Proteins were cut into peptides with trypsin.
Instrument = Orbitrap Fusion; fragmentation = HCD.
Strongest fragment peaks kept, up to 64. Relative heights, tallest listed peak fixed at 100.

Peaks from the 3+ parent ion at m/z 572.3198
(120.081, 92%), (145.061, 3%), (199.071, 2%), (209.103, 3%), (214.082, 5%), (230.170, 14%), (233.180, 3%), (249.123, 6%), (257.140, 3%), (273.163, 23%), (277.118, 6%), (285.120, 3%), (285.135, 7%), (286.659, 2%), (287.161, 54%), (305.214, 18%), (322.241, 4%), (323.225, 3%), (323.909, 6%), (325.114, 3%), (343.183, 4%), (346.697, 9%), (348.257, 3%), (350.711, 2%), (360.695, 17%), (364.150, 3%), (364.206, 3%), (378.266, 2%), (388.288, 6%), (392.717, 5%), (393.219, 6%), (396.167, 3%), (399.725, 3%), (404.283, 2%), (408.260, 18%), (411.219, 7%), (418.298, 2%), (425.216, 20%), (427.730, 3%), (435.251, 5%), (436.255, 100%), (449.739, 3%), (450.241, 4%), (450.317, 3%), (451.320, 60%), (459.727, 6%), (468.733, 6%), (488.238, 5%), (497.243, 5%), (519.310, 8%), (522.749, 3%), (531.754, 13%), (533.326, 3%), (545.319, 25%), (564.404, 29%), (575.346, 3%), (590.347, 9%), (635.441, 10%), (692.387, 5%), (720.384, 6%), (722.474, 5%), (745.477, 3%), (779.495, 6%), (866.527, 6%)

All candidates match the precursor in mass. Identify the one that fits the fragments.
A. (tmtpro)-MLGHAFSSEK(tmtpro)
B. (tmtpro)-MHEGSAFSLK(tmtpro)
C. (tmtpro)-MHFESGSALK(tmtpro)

Result: C, (tmtpro)-MHFESGSALK(tmtpro). Count the b and y ions that match: 2 for A, 4 for B and 13 for C.

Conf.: very strong, 99%
Fragment assignments: F immonium 120.08; int. SG 145.06; int. FE-CO 249.12; int. HF-CO 257.14; int. FE 277.12; int. HF 285.14; b2++ 287.16; cleaved tag 305.21; b3++ 360.70; int. FES 364.15; a1 408.26; b4++ 425.22; b1 436.26; y1 451.32; b5-H2O++ 459.73; b5++ 468.73; b6-H2O++ 488.24; b6++ 497.24; b7-H2O++ 531.75; a2 545.32; y2 564.40; y3 635.44; a3 692.39; b3 720.38; y4 722.47; y5 779.50; y6 866.53